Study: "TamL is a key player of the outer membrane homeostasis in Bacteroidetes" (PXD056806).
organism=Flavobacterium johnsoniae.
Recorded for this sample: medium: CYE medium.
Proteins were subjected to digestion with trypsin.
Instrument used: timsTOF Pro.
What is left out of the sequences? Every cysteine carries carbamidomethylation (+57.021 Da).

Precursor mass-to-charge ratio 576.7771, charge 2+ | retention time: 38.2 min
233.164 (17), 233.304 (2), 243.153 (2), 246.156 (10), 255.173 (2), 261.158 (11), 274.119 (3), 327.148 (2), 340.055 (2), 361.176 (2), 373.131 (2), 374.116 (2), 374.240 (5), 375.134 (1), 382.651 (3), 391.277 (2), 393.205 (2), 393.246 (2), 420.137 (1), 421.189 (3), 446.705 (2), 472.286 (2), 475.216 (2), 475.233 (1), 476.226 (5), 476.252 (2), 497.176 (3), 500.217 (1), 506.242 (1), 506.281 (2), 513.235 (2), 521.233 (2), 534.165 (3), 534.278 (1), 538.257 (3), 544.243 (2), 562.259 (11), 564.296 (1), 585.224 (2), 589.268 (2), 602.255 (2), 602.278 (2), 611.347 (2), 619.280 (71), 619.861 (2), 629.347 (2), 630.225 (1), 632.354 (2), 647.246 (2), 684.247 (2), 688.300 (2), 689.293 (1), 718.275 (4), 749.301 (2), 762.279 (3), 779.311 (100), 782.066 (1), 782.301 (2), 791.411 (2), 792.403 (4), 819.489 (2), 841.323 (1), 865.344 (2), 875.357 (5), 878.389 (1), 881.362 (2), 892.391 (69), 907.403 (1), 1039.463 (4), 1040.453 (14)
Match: LFLCGSNDAR
Certainty: 99%
Bond coverage: 8 of 9
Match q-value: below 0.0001
Protein: SprB (sprB, A1E5U5)
Position in protein: 101-110
Taxon: Flavobacterium johnsoniae
Precursor neutral mass: 1151.540 Da
Fragment assignments:
233.16 → a2
243.15 → b2-18
246.16 → y2
261.16 → b2
361.18 → y3
374.24 → b3
421.19 → internal FLC
446.71 → y8^2
475.23 → y4
506.28 → a4
534.28 → b4
544.24 → y5-18
562.26 → y5
602.26 → y6-17
619.28 → y6
762.28 → y7-17
779.31 → y7
875.36 → y8-17
892.39 → y8
907.40 → b8
1039.46 → y9